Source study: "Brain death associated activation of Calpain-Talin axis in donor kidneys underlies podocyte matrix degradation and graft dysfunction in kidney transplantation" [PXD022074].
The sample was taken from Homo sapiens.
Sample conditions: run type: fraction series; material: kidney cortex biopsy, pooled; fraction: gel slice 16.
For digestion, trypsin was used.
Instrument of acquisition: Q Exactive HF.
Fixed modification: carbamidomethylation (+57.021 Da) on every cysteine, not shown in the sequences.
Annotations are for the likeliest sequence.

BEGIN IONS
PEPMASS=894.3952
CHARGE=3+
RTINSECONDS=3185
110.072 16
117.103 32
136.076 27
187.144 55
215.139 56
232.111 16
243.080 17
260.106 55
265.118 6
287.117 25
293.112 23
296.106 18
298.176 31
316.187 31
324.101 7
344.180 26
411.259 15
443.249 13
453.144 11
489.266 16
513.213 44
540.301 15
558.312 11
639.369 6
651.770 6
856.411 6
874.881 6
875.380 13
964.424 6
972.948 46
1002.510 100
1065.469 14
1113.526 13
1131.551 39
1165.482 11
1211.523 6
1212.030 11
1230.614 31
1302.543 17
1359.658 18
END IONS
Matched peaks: 110.072 imm(H) | 136.076 imm(Y) | 232.111 a2 | 260.106 b2 | 287.117 y2 | 453.144 int. CYE | 513.213 y4 | 651.770 y10 2+ | 874.881 y14 2+ | 875.380 y14 2+ isotope | 964.424 y16-NH3 2+ | 972.948 y16 2+ | 1065.469 y18 2+ | 1165.482 y9 | 1211.523 y20 2+ | 1212.030 y20 2+ isotope | 1302.543 y10
Match: VCYEGQPVGEFIHCLQNHPEHM
Estimated probability: 0.90
Calculated mass: 2680.1621 Da | Error: +0.6 ppm | Explained intensity: 36% | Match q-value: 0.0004 | Protein match: Glycerol-3-phosphate dehydrogenase [NAD(+)], cytoplasmic (GPD1, P21695) | Protein positions: 328-349 | Protein's organism: Homo sapiens | Precursor neutral mass: 2680.164 Da | Order taken from the database: V1-C2, Y3-E4, G5-Q6, P7-V8, G9-I12, C14-H18, P19-E20, H21-M22
Another precursor seems to contribute: TITLEVEPSDTIENVK [z=2] - 215.139 b2 | 316.187 b3 | 489.266 y4 | 558.312 b5 | 1002.510 y9 | 1131.551 y10 | 1230.614 y11 | 1359.658 y12